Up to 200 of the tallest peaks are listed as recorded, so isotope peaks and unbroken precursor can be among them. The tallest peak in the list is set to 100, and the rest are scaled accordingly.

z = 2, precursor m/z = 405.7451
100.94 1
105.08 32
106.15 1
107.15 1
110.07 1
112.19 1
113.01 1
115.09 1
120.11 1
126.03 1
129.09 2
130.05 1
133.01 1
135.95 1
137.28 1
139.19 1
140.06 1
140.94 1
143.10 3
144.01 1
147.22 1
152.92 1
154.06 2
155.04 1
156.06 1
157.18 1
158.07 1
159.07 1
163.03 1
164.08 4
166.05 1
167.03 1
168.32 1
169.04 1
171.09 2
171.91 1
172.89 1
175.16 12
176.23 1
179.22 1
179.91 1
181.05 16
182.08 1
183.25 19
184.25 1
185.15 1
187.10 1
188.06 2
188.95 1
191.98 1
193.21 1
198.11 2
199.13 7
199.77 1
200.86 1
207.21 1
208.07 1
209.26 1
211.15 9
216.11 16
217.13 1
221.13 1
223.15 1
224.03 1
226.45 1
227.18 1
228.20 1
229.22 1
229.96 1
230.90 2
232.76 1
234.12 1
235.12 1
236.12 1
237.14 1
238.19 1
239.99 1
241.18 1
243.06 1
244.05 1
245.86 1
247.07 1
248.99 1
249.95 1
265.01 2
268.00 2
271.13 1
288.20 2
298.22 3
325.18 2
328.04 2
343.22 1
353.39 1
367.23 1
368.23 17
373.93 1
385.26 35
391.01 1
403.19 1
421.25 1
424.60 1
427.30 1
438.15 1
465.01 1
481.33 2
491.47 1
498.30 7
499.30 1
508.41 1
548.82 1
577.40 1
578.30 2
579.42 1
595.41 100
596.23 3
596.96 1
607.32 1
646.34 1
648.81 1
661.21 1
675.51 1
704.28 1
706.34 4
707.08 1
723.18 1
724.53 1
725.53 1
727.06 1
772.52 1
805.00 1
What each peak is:
175.16  y1
288.20  y2
385.26  y3
498.30  y4
595.41  y5
298.22  y5(2+)
216.11  b2
368.23  y3-17
578.30  y5-17
706.34  y6-17
199.13  b2-17
499.30  y4+i
579.42  y5-17+i
596.23  y5+i
Suggested sequence: SQPLPLR
Estimated probability: 0.99
Mods: none
Calculated mass: 809.4759 Da
Matched intensity: 58%
Order taken from the database: S1-Q2

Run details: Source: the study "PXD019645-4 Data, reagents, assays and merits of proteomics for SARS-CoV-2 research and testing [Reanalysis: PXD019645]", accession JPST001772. Protein digestion was performed with trypsin. Instrument of acquisition: Orbitrap Fusion Lumos. Low-resolution MS/MS; allow 0.5 m/z on fragment masses.